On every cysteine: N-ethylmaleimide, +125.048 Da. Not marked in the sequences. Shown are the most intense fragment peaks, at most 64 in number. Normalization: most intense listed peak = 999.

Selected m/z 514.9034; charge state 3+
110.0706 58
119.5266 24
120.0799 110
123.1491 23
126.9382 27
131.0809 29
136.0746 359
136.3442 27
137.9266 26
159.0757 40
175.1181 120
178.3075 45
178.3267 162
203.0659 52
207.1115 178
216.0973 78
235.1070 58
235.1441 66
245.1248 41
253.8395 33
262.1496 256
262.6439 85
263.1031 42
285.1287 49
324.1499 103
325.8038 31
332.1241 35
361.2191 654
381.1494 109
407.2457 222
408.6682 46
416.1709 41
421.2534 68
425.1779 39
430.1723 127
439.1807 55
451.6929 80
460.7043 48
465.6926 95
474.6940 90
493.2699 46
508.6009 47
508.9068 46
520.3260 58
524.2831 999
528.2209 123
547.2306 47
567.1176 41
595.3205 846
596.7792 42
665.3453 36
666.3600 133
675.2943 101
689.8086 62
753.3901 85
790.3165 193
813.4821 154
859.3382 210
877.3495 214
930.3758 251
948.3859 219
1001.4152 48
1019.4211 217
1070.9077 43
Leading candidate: DQHFFDSAAYVSR
Probability: 99%
Mods: none; Theoretical neutral mass: 1541.6899 Da; Share of listed intensity explained: 79%; Bond coverage: 10 of 12; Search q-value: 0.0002; Neutral mass: 1541.688 Da; Order taken from the database: D1-H3
Identified fragments: 110.0706 -> H immonium | 120.0799 -> F immonium | 131.0809 -> int. SA-CO | 136.0746 -> Y immonium | 159.0757 -> int. SA | 175.1181 -> y1 | 203.0659 -> int. DS | 207.1115 -> int. AY-CO | 216.0973 -> a2 | 235.1070 -> int. AY | 245.1248 -> y2-NH3 | 262.1496 -> y2 | 262.6439 -> y4²⁺ | 263.1031 -> int. FD | 361.2191 -> y3 | 381.1494 -> b3 | 430.1723 -> b7-H2O²⁺ | 439.1807 -> b7²⁺ | 465.6926 -> b8-H2O²⁺ | 474.6940 -> b8²⁺ | 508.9068 -> prec-H2O³⁺ | 524.2831 -> y4 | 528.2209 -> b4 | 547.2306 -> int. HFFD | 595.3205 -> y5 | 666.3600 -> y6 | 675.2943 -> b5 | 753.3901 -> y7 | 790.3165 -> b6 | 859.3382 -> b7-H2O | 877.3495 -> b7 | 930.3758 -> b8-H2O | 948.3859 -> b8 | 1001.4152 -> b9-H2O | 1019.4211 -> b9

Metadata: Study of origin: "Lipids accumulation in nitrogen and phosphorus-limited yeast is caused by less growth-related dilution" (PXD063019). Species listed for the study: Yarrowia lipolytica and Rhodotorula toruloides. Enzyme used for proteolysis: trypsin. Fragmentation: HCD.